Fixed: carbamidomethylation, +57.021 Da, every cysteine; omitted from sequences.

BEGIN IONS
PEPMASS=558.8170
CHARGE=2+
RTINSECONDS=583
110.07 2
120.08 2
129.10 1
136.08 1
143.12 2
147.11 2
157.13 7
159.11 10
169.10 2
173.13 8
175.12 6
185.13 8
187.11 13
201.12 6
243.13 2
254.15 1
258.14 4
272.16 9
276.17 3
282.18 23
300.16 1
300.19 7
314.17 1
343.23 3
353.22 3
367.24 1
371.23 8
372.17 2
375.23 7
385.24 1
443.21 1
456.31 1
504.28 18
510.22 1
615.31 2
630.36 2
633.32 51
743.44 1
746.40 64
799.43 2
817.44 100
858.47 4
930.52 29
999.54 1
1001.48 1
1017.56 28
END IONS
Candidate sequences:
- VSIAIEEVTR (confidence 0.99)
PTMs: none
Formula: C48H85N13O17
Bond coverage: 9 of 9
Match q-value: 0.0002
Residues whose order the peaks leave open: none
Peaks accounted for:
  157.13 internal IA-CO
  159.11 a2
  169.10 b2-H2O
  173.13 internal SI-CO
  175.12 y1
  185.13 internal IA
  187.11 b2
  201.12 internal SI
  243.13 internal IE
  254.15 internal SIA-H2O
  272.16 internal SIA
  276.17 y2
  282.18 b3-H2O
  300.19 b3
  314.17 internal AIE
  343.23 a4
  353.22 b4-H2O
  371.23 b4
  372.17 internal IEE
  375.23 y3
  385.24 internal SIAI
  443.21 internal AIEE
  504.28 y4
  615.31 y5-H2O
  633.32 y5
  746.40 y6
  799.43 y7-H2O
  817.44 y7
  930.52 y8
  999.54 y9-H2O
  1017.56 y9

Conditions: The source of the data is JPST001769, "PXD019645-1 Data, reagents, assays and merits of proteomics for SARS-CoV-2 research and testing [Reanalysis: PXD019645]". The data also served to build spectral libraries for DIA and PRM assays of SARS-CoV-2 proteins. Digestion: trypsin. Spectrometer: Orbitrap Fusion Lumos.